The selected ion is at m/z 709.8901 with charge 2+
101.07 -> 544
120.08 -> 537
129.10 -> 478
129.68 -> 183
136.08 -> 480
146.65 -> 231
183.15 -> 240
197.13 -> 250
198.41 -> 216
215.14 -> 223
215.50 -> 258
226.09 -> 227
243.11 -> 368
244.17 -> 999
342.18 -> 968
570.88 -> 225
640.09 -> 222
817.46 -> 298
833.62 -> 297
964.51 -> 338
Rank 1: VNQIFTLEMVPK
ID confidence: 0.90
Chemical formula: C65H107N15O18S
Calculated mass: 1417.7639 Da
Intensity explained: 66%
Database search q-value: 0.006
Precursor neutral mass: 1417.766 Da
Peak annotations:
101.07: immonium Q
120.08: immonium F
129.10: y1-H2O
197.13: int VP
215.14: int TL
243.11: int NQ
244.17: y2
342.18: b3
817.46: y7
964.51: y8

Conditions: Sample species: Anncaliia algerae. Experimental condition: material: purified polar tubes from germinated spores; extract: total extract: 2.5% SDS with 100 mM DTT. Proteolysis: trypsin. How were the spectra acquired? On Q Exactive HF, using HCD.